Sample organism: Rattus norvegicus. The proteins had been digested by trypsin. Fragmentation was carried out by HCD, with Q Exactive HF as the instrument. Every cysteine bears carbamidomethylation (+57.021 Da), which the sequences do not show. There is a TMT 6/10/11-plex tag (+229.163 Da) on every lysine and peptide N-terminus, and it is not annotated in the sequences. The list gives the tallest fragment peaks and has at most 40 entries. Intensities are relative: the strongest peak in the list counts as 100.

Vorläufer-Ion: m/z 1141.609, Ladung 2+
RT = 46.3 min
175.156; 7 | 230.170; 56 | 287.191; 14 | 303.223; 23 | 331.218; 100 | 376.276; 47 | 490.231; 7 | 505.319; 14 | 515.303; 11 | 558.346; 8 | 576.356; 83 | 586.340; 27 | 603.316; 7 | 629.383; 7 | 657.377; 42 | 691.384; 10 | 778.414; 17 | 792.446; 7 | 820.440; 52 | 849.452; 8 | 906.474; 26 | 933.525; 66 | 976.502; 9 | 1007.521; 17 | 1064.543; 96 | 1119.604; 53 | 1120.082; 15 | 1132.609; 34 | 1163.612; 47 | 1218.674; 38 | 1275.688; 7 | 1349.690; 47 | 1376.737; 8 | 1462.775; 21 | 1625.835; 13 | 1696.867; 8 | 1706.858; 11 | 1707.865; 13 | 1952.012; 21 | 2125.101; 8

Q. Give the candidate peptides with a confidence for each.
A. TPSAAYLWVGTGASDAEK
Confidence in the match: 99%

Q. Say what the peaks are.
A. y1 at 376.28 | y2 at 505.32 | y3 at 576.36 | y4 at 691.38 | y5 at 778.41 | y6 at 849.45 | y7 at 906.47 | y8 at 1007.52 | y9 at 1064.54 | y10 at 1163.61 | y11 at 1349.69 | y12 at 1462.78 | y13 at 1625.84 | y14 at 1696.87 | y17 at 1952.01 | y17^2+ at 976.50 | b1 at 331.22 | b3 at 515.30 | b4 at 586.34 | b5 at 657.38 | b6 at 820.44 | b7 at 933.53 | b8 at 1119.60 | b9 at 1218.67 | b10 at 1275.69 | b11 at 1376.74 | b15 at 1706.86 | y3-H2O at 558.35 | a1 at 303.22 | a5 at 629.38 | a6 at 792.45 | parent-H2O^2+ at 1132.61 | int. PSAAY at 490.23 | int. PSAAYL at 603.32 | whole tag at 230.17 | b15 13C at 1707.87

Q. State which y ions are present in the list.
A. y1, y2, y3, y4, y5, y6, y7, y8, y9, y10, y11, y12, y13, y14 and y17.

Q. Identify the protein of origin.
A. Gelsolin (Gsn, Q68FP1), residues 596 to 613.

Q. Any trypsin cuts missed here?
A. Zero missed sites.

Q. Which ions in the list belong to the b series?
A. b1, b3, b4, b5, b6, b7, b8, b9, b10, b11 and b15.